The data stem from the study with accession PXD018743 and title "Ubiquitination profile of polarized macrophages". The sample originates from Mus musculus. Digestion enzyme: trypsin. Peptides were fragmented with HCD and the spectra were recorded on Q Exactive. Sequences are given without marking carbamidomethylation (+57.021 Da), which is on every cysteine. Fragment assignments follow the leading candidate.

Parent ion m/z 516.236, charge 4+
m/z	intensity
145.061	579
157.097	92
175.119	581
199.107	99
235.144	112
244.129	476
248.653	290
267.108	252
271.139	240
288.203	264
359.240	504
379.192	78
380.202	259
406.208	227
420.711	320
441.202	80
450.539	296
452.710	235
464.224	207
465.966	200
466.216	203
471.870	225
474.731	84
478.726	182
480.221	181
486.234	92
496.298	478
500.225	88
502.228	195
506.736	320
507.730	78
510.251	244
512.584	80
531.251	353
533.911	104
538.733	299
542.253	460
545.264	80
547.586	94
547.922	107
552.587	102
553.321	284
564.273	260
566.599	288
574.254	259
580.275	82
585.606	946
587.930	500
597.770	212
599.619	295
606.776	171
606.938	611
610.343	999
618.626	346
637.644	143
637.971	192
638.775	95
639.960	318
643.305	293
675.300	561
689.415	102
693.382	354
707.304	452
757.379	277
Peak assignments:
145.061,b2
157.097,int(GV)
175.119,y1
244.129,b3
248.653,y4^2
267.108,int(HE)
288.203,y2
359.240,y3
379.192,y7^2
380.202,int(K(gg)H)
406.208,int(YK(gg))
420.711,y8-64^2
452.710,y8^2
471.870,y13^3
480.221,y16^4
496.298,y4
506.736,y10-64^2
538.733,y10^2
542.253,y11-64^2
552.587,y14^3
553.321,y5
574.254,y11^2
606.776,y12-64^2
606.938,y15^3
610.343,y6
638.775,y12^2
639.960,y16^3
675.300,y13-64^2
693.382,y7-64
707.304,y13^2
757.379,y7
Best match: SGVYK(gg)HEAGDM(ox)M(ox)GGHAIR
ID confidence: almost certain
Mods: a diglycine remnant of ubiquitin on K5, oxidation on M11 and oxidation on M12
Calculated mass: 2060.9156 Da
Explained intensity: 61%
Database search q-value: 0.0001
Protein: Cathepsin B (Ctsb, P10605)
Residues: 264-281
Taxon: Mus musculus
Order taken from the database: S1-G2, G9-D10